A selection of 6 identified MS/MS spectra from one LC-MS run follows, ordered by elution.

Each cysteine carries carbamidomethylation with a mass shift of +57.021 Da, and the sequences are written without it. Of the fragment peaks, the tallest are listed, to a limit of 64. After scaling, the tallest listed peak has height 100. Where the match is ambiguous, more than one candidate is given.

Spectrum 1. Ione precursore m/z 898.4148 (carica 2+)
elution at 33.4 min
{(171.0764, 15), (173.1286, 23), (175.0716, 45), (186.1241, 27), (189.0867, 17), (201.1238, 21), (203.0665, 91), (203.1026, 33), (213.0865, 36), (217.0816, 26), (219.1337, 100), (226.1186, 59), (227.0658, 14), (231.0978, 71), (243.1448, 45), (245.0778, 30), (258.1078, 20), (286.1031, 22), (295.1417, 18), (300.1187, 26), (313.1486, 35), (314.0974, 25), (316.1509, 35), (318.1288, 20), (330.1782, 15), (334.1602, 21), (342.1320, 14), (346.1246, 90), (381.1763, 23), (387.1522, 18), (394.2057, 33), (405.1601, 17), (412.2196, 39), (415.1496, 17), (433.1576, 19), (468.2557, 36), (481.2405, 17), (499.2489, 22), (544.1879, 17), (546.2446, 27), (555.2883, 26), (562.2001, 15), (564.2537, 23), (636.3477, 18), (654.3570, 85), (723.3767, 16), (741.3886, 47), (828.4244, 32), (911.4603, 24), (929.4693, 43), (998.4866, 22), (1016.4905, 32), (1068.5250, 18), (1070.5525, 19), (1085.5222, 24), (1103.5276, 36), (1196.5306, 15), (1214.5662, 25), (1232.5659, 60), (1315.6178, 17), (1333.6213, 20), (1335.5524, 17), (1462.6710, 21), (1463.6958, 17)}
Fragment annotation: 219.1337 (y2), 334.1602 (y3), 564.2537 (y5), 243.1448 (b3), 468.2557 (b5), 555.2883 (b6), 654.3570 (b7), 741.3886 (b8), 828.4244 (b9), 929.4693 (b10), 1016.4905 (b11), 1103.5276 (b12), 1232.5659 (b13), 1333.6213 (b14), 1462.6710 (b15), 201.1238 (y2-H2O), 316.1509 (y3-H2O), 546.2446 (y5-H2O), 226.1186 (b3-NH3), 636.3477 (b7-H2O), 723.3767 (b8-H2O), 911.4603 (b10-H2O), 998.4866 (b11-H2O), 1085.5222 (b12-H2O), 1214.5662 (b13-H2O), 1315.6178 (b14-H2O), 171.0764 (int ST-H2O), 175.0716 (int SS), 186.1241 (int GK), 189.0867 (int ST), 203.0665 (int DS), 203.1026 (int ET-CO), 213.0865 (int ET-H2O), 217.0816 (int SE), 227.0658 (int ED-H2O), 231.0978 (int ET), 245.0778 (int ED), 295.1417 (int PQS-H2O), 300.1187 (int SET-H2O), 313.1486 (int PQS), 318.1288 (int SET), 346.1246 (int TED), 405.1601 (int TSSE), 412.2196 (int PQSV), 433.1576 (int TEDS), 499.2489 (int PQSVS)
Rank 1: GGKPQSVSSTSSETEDSL
Assignment confidence: 0.99
Calculated mass: 1794.8119 Da; Error: +1.7 ppm; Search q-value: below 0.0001; Source protein: Trehalose 6-phosphate phosphatase (otsB, Q1LRI5); Neutral mass: 1794.815 Da

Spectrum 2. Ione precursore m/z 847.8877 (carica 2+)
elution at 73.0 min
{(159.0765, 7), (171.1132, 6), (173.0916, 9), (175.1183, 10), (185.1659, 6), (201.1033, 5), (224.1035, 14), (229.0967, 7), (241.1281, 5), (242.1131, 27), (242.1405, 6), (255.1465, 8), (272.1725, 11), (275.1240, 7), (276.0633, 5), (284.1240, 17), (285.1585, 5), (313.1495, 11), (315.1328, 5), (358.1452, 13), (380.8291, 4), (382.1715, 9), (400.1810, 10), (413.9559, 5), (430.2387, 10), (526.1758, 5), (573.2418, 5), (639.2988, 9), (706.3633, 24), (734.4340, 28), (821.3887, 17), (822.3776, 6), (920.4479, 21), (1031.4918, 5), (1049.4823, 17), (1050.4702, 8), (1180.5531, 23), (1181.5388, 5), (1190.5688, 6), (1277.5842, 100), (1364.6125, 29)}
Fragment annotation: 175.1183 (y1), 272.1725 (y2), 430.2387 (y4), 706.3633 (y6), 821.3887 (y7), 920.4479 (y8), 1049.4823 (y9), 1180.5531 (y10), 1277.5842 (y11), 639.2988 (y11(2+)), 1364.6125 (y12), 159.0765 (b2), 255.1465 (y2-NH3), 1031.4918 (y9-H2O), 242.1131 (b3-H2O), 313.1495 (b4-H2O), 400.1810 (b5-H2O), 173.0916 (int TA), 358.1452 (int PME)
Rank 1: GTTASPMEVDFEGTPR
Assignment confidence: 0.99
Calculated mass: 1693.7618 Da; Error: -0.5 ppm; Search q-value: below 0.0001; Source protein: Serine protease (Rmet_0847, Q1LQ43); Neutral mass: 1693.761 Da

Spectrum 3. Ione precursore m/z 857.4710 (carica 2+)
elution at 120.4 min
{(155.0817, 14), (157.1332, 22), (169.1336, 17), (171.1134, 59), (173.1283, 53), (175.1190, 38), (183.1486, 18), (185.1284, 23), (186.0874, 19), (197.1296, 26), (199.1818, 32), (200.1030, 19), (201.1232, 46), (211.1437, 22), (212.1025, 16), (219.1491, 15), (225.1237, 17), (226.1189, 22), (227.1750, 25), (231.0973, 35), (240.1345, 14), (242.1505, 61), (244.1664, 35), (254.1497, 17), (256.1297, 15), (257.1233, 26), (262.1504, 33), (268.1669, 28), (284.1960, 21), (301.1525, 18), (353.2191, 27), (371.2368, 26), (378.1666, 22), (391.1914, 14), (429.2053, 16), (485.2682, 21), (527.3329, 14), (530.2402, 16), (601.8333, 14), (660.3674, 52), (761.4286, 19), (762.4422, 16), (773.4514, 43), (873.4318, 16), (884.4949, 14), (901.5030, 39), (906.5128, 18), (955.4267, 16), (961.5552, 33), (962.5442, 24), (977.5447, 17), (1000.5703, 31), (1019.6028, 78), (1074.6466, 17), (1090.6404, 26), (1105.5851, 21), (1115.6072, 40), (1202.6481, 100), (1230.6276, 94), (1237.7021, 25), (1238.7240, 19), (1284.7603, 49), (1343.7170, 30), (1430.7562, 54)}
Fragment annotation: 175.1190 (y1), 262.1504 (y2), 391.1914 (y3), 660.3674 (y6), 773.4514 (y7), 901.5030 (y8), 1000.5703 (y9), 1115.6072 (y10), 1230.6276 (y11), 1343.7170 (y12), 1430.7562 (y13), 171.1134 (b2), 284.1960 (b3), 884.4949 (y8-NH3), 353.2191 (b4-H2O)
Rank 1: VALSIDDVQLGLVESR
Assignment confidence: 0.99
Calculated mass: 1712.9309 Da; Error: -2.0 ppm; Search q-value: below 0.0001; Source protein: PhoH-like protein (phoL, Q1LR88); Neutral mass: 1712.927 Da

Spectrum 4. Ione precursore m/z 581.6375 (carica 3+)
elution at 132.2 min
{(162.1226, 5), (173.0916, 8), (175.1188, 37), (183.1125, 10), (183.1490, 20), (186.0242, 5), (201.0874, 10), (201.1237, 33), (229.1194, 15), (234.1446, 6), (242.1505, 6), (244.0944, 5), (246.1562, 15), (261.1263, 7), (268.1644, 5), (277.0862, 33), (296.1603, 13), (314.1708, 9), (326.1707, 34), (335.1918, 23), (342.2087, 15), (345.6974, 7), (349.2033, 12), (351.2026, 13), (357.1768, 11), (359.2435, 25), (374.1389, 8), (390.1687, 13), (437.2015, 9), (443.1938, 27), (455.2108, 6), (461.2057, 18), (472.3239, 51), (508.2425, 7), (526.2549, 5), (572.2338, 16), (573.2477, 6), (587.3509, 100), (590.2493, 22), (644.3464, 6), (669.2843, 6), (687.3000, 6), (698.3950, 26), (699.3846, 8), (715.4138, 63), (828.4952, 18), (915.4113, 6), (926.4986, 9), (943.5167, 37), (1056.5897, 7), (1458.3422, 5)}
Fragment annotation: 175.1188 (y1), 246.1562 (y2), 359.2435 (y3), 472.3239 (y4), 587.3509 (y5), 715.4138 (y6), 828.4952 (y7), 943.5167 (y8), 201.0874 (b2), 314.1708 (b3), 461.2057 (b4), 590.2493 (b5), 687.3000 (b6), 915.4113 (b8), 349.2033 (y6-H2O(2+)), 926.4986 (y8-NH3), 296.1603 (b3-H2O), 443.1938 (b4-H2O), 572.2338 (b5-H2O), 669.2843 (b6-H2O), 173.0916 (a2), 201.1237 (int ID-CO), 229.1194 (int ID), 242.1505 (int IQ), 244.0944 (int QD), 261.1263 (int LM[Oxidation]), 277.0862 (int M[Oxidation]E), 326.1707 (int PID), 357.1768 (int DIQ), 374.1389 (int M[Oxidation]EP), 390.1687 (int LM[Oxidation]E), 455.2108 (int EPID)
Rank 1: EALM[Oxidation]EPIDIQDLLAR
Assignment confidence: 0.99
Calculated mass: 1741.8920 Da; Error: -0.8 ppm; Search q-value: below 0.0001; Source protein: Fumarate hydratase class I (fumA, Q1LL24); Neutral mass: 1741.891 Da

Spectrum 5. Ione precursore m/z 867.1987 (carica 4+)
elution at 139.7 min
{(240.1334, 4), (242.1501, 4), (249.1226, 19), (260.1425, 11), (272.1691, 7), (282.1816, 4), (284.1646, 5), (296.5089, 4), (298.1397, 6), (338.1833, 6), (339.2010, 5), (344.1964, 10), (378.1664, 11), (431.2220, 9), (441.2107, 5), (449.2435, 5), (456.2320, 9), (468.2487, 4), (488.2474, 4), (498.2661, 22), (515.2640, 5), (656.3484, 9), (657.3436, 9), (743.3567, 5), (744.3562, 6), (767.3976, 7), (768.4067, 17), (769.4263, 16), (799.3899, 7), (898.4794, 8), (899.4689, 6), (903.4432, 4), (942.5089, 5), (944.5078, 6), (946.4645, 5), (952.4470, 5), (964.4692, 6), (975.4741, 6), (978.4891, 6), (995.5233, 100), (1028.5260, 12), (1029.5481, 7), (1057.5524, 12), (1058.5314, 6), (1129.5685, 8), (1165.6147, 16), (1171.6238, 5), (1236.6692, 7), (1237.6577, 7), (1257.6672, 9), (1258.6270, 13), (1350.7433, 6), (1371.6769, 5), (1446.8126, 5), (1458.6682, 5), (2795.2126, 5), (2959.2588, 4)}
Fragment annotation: 456.2320 (y4), 656.3484 (y6), 769.4263 (y7), 898.4794 (y8), 995.5233 (y9), 498.2661 (y9(2+)), 1165.6147 (y11), 1236.6692 (y12), 1446.8126 (y14), 249.1226 (b2), 449.2435 (b4), 978.4891 (y9-NH3), 1371.6769 (y27-H2O(2+)), 344.1964 (b3-H2O), 431.2220 (b4-H2O), 242.1501 (int IAG), 282.1816 (int API), 338.1833 (int SIH), 339.2010 (int PIAG)
Rank 1: FTLSLSGTVSGDNFHLTGNAPIAGIPEISIHGSR
Assignment confidence: 0.90
Calculated mass: 3464.7688 Da; Error: -0.9 ppm; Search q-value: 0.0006; Source protein: Uncharacterized protein (Rmet_5484, Q1LBY3); Neutral mass: 3464.766 Da

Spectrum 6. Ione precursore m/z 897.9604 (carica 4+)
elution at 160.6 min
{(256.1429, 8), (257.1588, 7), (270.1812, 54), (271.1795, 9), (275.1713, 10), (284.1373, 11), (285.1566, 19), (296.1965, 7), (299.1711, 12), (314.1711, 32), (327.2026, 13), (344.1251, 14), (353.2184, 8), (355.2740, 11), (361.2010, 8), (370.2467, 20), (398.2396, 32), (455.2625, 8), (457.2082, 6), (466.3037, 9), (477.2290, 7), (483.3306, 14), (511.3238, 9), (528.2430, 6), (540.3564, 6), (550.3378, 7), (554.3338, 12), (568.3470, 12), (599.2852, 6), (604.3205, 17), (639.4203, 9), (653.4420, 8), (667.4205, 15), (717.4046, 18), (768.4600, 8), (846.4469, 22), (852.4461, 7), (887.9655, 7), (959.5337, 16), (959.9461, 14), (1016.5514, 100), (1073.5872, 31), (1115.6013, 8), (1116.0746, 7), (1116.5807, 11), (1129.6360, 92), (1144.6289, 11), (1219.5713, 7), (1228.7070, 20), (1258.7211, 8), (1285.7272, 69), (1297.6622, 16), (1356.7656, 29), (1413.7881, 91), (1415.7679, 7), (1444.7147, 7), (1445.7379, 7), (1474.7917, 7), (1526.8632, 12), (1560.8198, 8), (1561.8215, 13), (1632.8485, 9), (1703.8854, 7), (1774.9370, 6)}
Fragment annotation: 275.1713 (y3), 477.2290 (y5), 1219.5713 (y11), 959.9461 (y19(2+)), 257.1588 (b3), 370.2467 (b4), 483.3306 (b5), 653.4420 (b7), 768.4600 (b8), 1297.6622 (b13), 1444.7147 (b14), 353.2184 (b4-NH3), 466.3037 (b5-NH3)
Rank 1: KAGIIAVDLDEGDFLIGAAVTDGQHDVMLFSDAGK
Assignment confidence: 0.90
Calculated mass: 3587.7818 Da; Error: +8.6 ppm; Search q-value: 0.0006; Source protein: DNA gyrase subunit A (gyrA, Q1LQH7); Neutral mass: 3587.812 Da
Another precursor seems to contribute: LGVIGAGVIGLELGSVWR (2+, m/z 898.53): 270.1812 (b3), 511.3238 (b6), 568.3470 (b7), 604.3205 (y5), 717.4046 (y6), 846.4469 (y7), 959.5337 (y8), 1016.5514 (y9), 1129.6360 (y10), 1228.7070 (y11), 1285.7272 (y12), 1356.7656 (y13), 1413.7881 (y14), 1526.8632 (y15)

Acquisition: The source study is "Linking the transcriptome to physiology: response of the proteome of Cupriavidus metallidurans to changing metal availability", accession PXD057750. Species of origin: Cupriavidus metallidurans CH34. Ultrasonication, ultracentrifugation into soluble and membrane fractions, SP3 digestion with trypsin/Lys-C, C18 cleanup; 180 min nanoLC gradient, Orbitrap Exploris 480 with FAIMS, label-free. Sample conditions: medium: Tris-buffered mineral salt medium with sodium gluconate. The peptides result from digestion with trypsin. Measured on Orbitrap Exploris 480 (HCD).